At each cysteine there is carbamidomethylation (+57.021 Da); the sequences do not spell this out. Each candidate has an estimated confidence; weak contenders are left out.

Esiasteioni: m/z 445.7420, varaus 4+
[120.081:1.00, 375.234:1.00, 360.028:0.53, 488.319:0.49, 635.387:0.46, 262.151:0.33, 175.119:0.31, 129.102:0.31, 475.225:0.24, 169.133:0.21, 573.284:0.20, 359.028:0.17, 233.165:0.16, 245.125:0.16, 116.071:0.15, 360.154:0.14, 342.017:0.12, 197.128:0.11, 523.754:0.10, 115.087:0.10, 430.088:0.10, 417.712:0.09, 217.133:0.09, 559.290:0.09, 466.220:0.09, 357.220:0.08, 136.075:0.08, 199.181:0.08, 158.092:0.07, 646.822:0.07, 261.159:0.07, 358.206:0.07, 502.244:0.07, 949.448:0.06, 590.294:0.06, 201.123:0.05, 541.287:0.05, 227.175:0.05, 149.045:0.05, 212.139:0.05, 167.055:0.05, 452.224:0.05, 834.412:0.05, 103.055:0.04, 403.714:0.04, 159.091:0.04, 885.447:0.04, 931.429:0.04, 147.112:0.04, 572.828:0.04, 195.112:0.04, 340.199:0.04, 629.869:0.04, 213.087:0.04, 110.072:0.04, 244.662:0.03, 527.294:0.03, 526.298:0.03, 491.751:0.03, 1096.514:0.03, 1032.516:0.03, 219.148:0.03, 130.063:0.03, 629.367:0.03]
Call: KM[+15.9949]EGKPFDPVFILSR
Confidence: 99%
Modified residues: oxidation on M2
Theoretical neutral mass: 1778.9389 Da
Precursor error: -0.0 ppm
Matched intensity: 70%
Bonds covered: 9 of 14
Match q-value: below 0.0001
Protein match: Cytochrome P450 2F2 (Cyp2f2, P33267)
Protein positions: 159-173
Species: Mus musculus
Observed mass: 1778.939 Da
Fragment annotation:
175.119  y_1
262.151  y_2
375.234  y_3
488.319  y_4
244.662  y_4²⁺
635.387  y_5
590.294  b_5
834.412  b_7
417.712  b_7²⁺
949.448  b_8
475.225  b_8²⁺
523.754  b_9²⁺
573.284  b_10²⁺
646.822  b_11²⁺
158.092  y_1-NH3
245.125  y_2-NH3
357.220  y_3-H2O
358.206  y_3-NH3
212.139  b_2-CH4SO
526.298  b_5-CH4SO
885.447  b_8-CH4SO
931.429  b_8-H2O
466.220  b_8-H2O²⁺
169.133  internal-PV-CO
197.128  internal-PV
199.181  internal-IL-CO
201.123  internal-LS
213.087  internal-DP
227.175  internal-IL
233.165  internal-FI-CO
261.159  internal-FI
360.154  internal-PFD
120.081  F immonium

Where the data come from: Sample species: Mus musculus. Sample details: genotype: wild type; material: lung; extract: integral membrane fraction (carbonate-extracted); time: adult. The protease here was trypsin.